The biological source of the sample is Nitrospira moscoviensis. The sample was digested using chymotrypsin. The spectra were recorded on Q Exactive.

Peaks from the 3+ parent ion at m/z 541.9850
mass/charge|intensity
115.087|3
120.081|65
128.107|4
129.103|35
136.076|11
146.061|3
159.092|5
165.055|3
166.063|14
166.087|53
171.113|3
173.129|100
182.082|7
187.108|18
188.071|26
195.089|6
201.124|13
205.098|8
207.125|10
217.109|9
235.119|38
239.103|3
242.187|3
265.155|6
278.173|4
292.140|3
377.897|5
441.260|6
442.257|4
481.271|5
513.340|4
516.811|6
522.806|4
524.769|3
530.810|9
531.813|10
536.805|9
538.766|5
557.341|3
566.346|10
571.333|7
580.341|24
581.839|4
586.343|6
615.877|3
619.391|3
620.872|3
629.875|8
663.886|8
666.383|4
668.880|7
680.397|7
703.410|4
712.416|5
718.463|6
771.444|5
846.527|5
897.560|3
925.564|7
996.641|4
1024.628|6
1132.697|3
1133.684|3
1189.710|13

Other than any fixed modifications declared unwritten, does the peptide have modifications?
No reportable modification.

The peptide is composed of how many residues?
A total of 15 residues.

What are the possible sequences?
* SLPHGTGKQVRVVVF [near certain, 99%]

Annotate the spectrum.
y1 = 166.087 | y2 = 265.155 | y5 = 619.391 | y6 = 718.463 | y7 = 846.527 | y11 = 1189.710 | y12²⁺ = 663.886 | y13²⁺ = 712.416 | b2 = 201.124 | b13²⁺ = 680.397 | y13-H2O²⁺ = 703.410 | a2 = 173.129 | HG internal = 195.089 | PH-CO internal = 207.125 | PH internal = 235.119 | PHG internal = 292.140 | imm F = 120.081